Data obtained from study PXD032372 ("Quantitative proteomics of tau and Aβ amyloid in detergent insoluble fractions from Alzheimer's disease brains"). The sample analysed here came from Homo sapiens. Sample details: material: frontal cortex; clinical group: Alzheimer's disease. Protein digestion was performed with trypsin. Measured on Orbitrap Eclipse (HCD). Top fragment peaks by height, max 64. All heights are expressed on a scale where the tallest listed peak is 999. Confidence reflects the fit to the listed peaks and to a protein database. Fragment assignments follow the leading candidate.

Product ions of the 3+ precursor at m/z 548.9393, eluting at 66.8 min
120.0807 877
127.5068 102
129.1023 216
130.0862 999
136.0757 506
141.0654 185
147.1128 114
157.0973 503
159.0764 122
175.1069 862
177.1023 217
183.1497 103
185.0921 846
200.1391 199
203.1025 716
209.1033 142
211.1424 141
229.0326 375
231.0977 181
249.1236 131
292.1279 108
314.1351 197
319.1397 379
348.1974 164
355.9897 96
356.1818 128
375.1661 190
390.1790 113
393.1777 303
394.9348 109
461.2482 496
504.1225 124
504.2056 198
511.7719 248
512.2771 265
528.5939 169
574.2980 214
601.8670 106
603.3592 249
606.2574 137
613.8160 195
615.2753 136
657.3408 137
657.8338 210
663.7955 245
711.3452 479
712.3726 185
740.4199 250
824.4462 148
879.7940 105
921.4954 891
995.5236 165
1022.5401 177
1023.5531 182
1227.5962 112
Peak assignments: [(319.1397, "y2"), (390.1790, "y3"), (574.2980, "y5"), (711.3452, "y6"), (356.1818, "y6++"), (824.4462, "y7"), (921.4954, "y8"), (461.2482, "y8++"), (1022.5401, "y9"), (511.7719, "y9++"), (613.8160, "y11++"), (657.3408, "y12++"), (203.1025, "b2"), (185.0921, "b2-H2O"), (314.1351, "b3-H2O"), (175.1069, "a2"), (183.1497, "internal PL-CO"), (209.1033, "internal AH"), (211.1424, "internal PL"), (231.0977, "internal TE"), (249.1236, "internal FT"), (292.1279, "internal SGF"), (393.1777, "internal SGFT"), (603.3592, "internal PLHIAA"), (120.0807, "immonium F"), (136.0757, "immonium Y"), (512.2771, "y9++ 13C")]
Top candidate: TTESGFTPLHIAAHY
How sure: confident, 99%
Mods: none | Mass error: +1.0 ppm | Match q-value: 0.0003 | Protein match: Ankyrin-2 (ANK2, Q01484) | Taxon: Homo sapiens